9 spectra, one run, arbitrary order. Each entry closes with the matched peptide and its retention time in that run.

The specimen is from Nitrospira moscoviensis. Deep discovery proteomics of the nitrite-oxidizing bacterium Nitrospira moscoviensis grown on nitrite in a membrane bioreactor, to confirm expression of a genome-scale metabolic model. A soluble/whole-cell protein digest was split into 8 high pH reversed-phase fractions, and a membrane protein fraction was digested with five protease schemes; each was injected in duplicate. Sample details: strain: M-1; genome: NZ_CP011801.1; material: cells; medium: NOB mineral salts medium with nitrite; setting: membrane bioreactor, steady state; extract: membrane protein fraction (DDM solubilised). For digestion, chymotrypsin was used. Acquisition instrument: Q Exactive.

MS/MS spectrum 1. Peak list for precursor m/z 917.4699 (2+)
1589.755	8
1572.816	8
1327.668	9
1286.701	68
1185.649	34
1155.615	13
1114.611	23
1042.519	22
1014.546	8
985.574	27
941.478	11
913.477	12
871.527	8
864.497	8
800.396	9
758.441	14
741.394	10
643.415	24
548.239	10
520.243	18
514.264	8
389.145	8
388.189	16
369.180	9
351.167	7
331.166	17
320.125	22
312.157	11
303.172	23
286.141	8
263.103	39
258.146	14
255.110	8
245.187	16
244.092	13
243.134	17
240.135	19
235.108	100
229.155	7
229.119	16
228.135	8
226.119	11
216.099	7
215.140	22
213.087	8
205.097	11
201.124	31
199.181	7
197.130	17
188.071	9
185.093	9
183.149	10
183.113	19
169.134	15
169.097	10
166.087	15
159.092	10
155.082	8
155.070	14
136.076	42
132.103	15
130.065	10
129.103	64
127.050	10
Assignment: DFGN[+0.9840]LTAENIDRIEIL
Posterior probability: 0.98
Assigned peaks:
- 132.103: y(1)
- 245.187: y(2)
- 643.415: y(5)
- 758.441: y(6)
- 871.527: y(7)
- 985.574: y(8)
- 1114.611: y(9)
- 1185.649: y(10)
- 1286.701: y(11)
- 263.103: b(2)
- 320.125: b(3)
- 548.239: b(5)
- 1589.755: b(14)
- 235.108: a(2)
- 520.243: a(5)
- 286.141: internal GN[+0.9840]L
- 514.264: internal DRIE
RT: 39.4 min

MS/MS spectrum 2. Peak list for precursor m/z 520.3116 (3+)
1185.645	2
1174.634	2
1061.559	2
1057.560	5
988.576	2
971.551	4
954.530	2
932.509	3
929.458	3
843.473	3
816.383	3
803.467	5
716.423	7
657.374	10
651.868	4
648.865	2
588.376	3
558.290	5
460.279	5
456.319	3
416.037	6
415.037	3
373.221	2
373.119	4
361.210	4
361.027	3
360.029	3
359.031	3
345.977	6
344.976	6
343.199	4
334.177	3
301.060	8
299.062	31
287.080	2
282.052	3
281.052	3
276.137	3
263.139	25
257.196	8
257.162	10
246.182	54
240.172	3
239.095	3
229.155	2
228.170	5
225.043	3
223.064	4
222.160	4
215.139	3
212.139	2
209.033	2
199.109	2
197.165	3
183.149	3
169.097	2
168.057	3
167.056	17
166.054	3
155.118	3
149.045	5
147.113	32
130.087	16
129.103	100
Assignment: KKKLEESGAKVDVK
Posterior probability: 0.99
Assigned peaks:
- 147.113: y(1)
- 246.182: y(2)
- 361.210: y(3)
- 460.279: y(4)
- 588.376: y(5)
- 716.423: y(7)
- 803.467: y(8)
- 932.509: y(9)
- 1061.559: y(10)
- 1174.634: y(11)
- 651.868: y(12)^2
- 257.196: b(2)
- 129.103: b(2)^2
- 971.551: b(9)
- 657.374: b(12)^2
- 130.087: y(1)-NH3
- 228.170: y(2)-H2O
- 229.155: y(2)-NH3
- 343.199: y(3)-H2O
- 240.172: b(2)-NH3
- 954.530: b(9)-NH3
- 648.865: b(12)-NH3^2
- 257.162: internal GAK
RT: 4.3 min

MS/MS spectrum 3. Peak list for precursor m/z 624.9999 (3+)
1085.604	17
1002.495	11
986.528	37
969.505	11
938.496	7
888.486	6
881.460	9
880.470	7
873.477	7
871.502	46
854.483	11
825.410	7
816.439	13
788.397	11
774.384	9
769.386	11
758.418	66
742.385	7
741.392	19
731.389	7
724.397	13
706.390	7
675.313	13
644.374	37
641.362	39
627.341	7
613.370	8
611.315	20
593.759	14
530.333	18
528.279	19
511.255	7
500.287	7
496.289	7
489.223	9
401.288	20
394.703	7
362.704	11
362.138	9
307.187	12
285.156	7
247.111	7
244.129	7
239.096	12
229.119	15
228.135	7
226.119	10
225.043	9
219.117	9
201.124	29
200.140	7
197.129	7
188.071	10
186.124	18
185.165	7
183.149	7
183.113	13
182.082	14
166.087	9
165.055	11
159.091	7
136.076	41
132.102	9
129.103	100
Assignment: IDKGNIM[+15.9949]VDLNNERLL
Posterior probability: 0.99
Assigned peaks:
- 132.102: y(1)
- 401.288: y(3)
- 530.333: y(4)
- 644.374: y(5)
- 758.418: y(6)
- 871.502: y(7)
- 986.528: y(8)
- 1085.604: y(9)
- 229.119: b(2)
- 528.279: b(5)
- 641.362: b(6)
- 788.397: b(7)
- 394.703: b(7)^2
- 1002.495: b(9)
- 741.392: y(6)-NH3
- 854.483: y(7)-NH3
- 969.505: y(8)-NH3
- 511.255: b(5)-NH3
- 724.397: b(7)-CH4SO
- 938.496: b(9)-CH4SO
- 201.124: a(2)
- 500.287: a(5)
- 613.370: a(6)
- 186.124: internal KG
- 200.140: internal NI-CO
- 219.117: internal M[+15.9949]V-CO
- 228.135: internal NI
- 244.129: internal DK
- 247.111: internal M[+15.9949]V
- 285.156: internal GNI
- 362.138: internal M[+15.9949]VD
RT: 26.6 min

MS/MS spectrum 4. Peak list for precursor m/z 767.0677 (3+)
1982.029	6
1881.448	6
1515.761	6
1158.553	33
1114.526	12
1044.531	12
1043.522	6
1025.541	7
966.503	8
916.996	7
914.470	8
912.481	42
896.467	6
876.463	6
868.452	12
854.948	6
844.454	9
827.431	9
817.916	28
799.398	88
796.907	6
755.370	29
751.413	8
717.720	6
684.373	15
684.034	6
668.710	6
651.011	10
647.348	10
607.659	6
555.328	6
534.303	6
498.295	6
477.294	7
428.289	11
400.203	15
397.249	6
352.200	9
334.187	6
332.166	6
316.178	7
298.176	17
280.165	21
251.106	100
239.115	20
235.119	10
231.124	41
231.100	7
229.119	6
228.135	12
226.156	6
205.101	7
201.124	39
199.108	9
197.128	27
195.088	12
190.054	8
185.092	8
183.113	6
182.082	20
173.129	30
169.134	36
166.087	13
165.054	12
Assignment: TPRVTEDLMDTKKHPVTVTM
Posterior probability: 0.99
Assigned peaks:
- 251.106: y(2)
- 647.348: y(6)
- 199.108: b(2)
- 555.328: b(5)
- 684.373: b(6)
- 799.398: b(7)
- 400.203: b(7)^2
- 912.481: b(8)
- 1043.522: b(9)
- 1158.553: b(10)
- 332.166: y(3)-H2O
- 817.916: b(14)-H2O^2
- 966.503: b(17)-H2O^2
- 280.165: internal PVT-H2O
- 298.176: internal PVT
- 334.187: internal HPV
- 397.249: internal PVTV
- 498.295: internal PVTVT
RT: 20.5 min

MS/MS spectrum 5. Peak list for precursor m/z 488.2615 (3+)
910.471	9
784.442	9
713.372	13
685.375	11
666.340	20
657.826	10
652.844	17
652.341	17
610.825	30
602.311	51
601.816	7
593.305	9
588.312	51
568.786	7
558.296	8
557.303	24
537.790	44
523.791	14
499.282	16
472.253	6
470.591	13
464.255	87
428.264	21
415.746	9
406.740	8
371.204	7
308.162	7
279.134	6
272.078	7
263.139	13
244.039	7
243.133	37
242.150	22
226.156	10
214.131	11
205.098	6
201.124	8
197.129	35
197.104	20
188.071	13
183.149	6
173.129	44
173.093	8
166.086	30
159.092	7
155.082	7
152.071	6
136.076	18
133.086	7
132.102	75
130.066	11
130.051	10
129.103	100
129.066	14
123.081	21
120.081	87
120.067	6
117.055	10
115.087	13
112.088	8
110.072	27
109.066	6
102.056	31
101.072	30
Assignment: GRLTEVRDFEQL
Posterior probability: 0.99
Assigned peaks:
- 132.102: y(1)
- 568.786: y(9)^2
- 214.131: b(2)
- 428.264: b(4)
- 557.303: b(5)
- 406.740: b(7)^2
- 464.255: b(8)^2
- 537.790: b(9)^2
- 602.311: b(10)^2
- 666.340: b(11)^2
- 242.150: y(2)-H2O
- 243.133: y(2)-NH3
- 197.104: b(2)-NH3
- 910.471: b(8)-NH3
- 593.305: b(10)-H2O^2
- 657.826: b(11)-NH3^2
- 371.204: internal VRD
- 101.072: immonium Q
- 102.056: immonium E
- 112.088: immonium R-NH3
- 120.081: immonium F
RT: 23.5 min

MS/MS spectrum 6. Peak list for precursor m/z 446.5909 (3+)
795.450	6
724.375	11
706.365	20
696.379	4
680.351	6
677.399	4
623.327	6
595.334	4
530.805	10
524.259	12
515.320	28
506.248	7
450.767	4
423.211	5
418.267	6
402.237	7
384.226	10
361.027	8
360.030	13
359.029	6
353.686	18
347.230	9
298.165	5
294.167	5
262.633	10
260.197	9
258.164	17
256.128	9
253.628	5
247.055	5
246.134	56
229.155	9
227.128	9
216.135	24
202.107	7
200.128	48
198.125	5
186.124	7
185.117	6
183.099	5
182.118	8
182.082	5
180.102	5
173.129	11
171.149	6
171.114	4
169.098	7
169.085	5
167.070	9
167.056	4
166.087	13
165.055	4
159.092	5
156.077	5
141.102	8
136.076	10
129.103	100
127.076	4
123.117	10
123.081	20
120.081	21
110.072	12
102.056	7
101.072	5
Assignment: RHETVTVPASKL
Posterior probability: 0.99
Assigned peaks:
- 260.197: y(2)
- 347.230: y(3)
- 418.267: y(4)
- 515.320: y(5)
- 258.164: y(5)^2
- 294.167: b(2)
- 423.211: b(3)
- 524.259: b(4)
- 262.633: b(4)^2
- 623.327: b(5)
- 724.375: b(6)
- 506.248: b(4)-H2O
- 253.628: b(4)-H2O^2
- 706.365: b(6)-H2O
- 353.686: b(6)-H2O^2
- 595.334: a(5)
- 696.379: a(6)
- 256.128: internal PAS
- 384.226: internal PASK
- 102.056: immonium E
- 110.072: immonium H
RT: 11.2 min

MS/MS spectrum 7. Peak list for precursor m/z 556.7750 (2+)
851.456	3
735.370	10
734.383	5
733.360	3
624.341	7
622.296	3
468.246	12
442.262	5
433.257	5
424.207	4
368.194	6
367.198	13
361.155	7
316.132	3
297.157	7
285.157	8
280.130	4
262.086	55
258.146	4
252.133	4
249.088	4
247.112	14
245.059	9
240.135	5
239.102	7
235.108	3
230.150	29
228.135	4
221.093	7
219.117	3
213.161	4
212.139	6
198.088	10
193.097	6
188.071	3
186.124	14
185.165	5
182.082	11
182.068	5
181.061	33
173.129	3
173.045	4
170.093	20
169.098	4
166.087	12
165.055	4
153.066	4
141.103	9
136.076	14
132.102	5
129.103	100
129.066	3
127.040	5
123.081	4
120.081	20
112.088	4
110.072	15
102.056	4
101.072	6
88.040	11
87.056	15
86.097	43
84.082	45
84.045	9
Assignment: NM[+15.9949]VQGVTKGY
Posterior probability: 0.99
Assigned peaks:
- 182.082: y(1)
- 239.102: y(2)
- 367.198: y(3)
- 468.246: y(4)
- 624.341: y(6)
- 851.456: y(8)
- 262.086: b(2)
- 361.155: b(3)
- 221.093: y(2)-H2O
- 734.383: y(7)-H2O
- 735.370: y(7)-NH3
- 368.194: y(7)-NH3^2
- 198.088: b(2)-CH4SO
- 245.059: b(2)-NH3
- 297.157: b(3)-CH4SO
- 87.056: a(1)
- 240.135: internal GVT-H2O
- 258.146: internal GVT
- 285.157: internal VQG
- 84.045: immonium Q-NH3
- 84.082: immonium K-NH3
- 101.072: immonium Q
- 136.076: immonium Y
RT: 11.4 min

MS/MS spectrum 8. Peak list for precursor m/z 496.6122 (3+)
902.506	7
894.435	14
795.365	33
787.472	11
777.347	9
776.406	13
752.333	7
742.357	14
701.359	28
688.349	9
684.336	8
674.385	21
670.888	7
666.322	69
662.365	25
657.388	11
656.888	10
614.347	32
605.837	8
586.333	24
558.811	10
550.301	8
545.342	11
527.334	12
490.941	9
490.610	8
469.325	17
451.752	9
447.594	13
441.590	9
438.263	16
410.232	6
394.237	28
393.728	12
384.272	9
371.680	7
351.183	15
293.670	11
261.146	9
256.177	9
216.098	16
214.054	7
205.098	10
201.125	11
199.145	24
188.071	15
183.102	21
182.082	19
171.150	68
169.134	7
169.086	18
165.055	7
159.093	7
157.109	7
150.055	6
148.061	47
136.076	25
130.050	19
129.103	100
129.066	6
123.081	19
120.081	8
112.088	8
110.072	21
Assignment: RVKSDDLERKLE
Posterior probability: 0.99
Assigned peaks:
- 148.061: y(1)
- 261.146: y(2)
- 545.342: y(4)
- 674.385: y(5)
- 787.472: y(6)
- 394.237: y(6)^2
- 451.752: y(7)^2
- 256.177: b(2)
- 384.272: b(3)
- 586.333: b(5)
- 293.670: b(5)^2
- 701.359: b(6)
- 351.183: b(6)^2
- 550.301: b(9)^2
- 614.347: b(10)^2
- 670.888: b(11)^2
- 130.050: y(1)-H2O
- 527.334: y(4)-H2O
- 120.081: b(2)-NH3^2
- 684.336: b(6)-NH3
- 605.837: b(10)-NH3^2
- 490.610: parent-H2O^3
- 490.941: parent-NH3^3
- 112.088: immonium R-NH3
RT: 10.4 min

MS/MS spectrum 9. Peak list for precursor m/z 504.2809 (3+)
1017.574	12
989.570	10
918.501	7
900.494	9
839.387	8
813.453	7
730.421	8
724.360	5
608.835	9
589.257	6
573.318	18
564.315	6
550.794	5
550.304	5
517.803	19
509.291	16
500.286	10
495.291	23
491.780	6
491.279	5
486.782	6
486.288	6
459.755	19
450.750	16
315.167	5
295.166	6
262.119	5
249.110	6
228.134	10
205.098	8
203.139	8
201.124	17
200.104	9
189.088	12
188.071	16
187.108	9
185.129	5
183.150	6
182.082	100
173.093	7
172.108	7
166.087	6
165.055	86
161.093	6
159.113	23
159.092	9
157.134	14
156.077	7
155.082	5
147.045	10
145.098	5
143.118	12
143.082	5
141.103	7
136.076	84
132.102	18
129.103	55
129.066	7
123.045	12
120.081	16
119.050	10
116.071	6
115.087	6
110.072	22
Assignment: STKRGSITSVQAIY
Posterior probability: 0.99
Assigned peaks:
- 182.082: y(1)
- 295.166: y(2)
- 189.088: b(2)
- 159.092: b(3)^2
- 730.421: b(7)
- 918.501: b(9)
- 459.755: b(9)^2
- 1017.574: b(10)
- 509.291: b(10)^2
- 573.318: b(11)^2
- 608.835: b(12)^2
- 813.453: b(8)-H2O
- 900.494: b(9)-H2O
- 450.750: b(9)-H2O^2
- 500.286: b(10)-H2O^2
- 564.315: b(11)-H2O^2
- 161.093: a(2)
- 989.570: a(10)
- 315.167: internal SVQ
- 136.076: immonium Y
RT: 16.7 min